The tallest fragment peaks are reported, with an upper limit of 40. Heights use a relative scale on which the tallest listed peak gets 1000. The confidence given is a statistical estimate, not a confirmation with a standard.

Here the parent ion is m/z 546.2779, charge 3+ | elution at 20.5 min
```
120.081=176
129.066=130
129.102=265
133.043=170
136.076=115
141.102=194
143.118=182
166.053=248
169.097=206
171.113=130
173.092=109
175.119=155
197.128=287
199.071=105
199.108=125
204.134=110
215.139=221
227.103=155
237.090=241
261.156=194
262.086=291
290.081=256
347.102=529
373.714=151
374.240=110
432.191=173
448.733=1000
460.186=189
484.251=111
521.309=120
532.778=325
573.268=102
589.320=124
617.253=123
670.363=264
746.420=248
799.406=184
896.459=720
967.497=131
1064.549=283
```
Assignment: C[Carbamidomethyl]EGILPAPESSHALR (confident, 99%)
Modifications: carbamidomethylation on C1
Molecular formula: C69H113N21O23S
Calculated mass: 1635.8039 Da
Mass error: +4.9 ppm
Cleavages seen: 9 of 14
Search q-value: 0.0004
From protein: tryptophan synthase (trpB2, L7VLG7)
Protein's organism: Thermoclostridium stercorarium
Order taken from the database: C1-E2, S10-L14
Peak labels: y8(2+) = 448.73, y8 = 896.46, b3 = 347.10, y10(2+) = 532.78, a2 = 262.09, y10 = 1064.55, y6 = 670.36, b2 = 290.08, int. PA = 169.10, int. PA-CO = 141.10, b4 = 460.19, y7 = 799.41, int. GI-CO = 143.12, a4 = 432.19, a1 = 133.04, y1 = 175.12, int. PE = 227.10, y9 = 967.50, int. GI = 171.11, int. PE-CO = 199.11, y11(2+) = 589.32, y9(2+) = 484.25, b5 = 573.27

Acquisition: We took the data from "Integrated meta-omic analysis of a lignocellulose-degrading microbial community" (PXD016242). The sample: organism: SEM1b microbial consortium (Ruminiclostridium thermocellum, Coprothermobacter proteolyticus, Methanothermobacter thermautotrophicus and others); material: cells from culture; medium: spruce cellulose medium; time: 38 h. Peptides were produced with trypsin as the protease. Mass spectrometer Q Exactive, fragmentation HCD.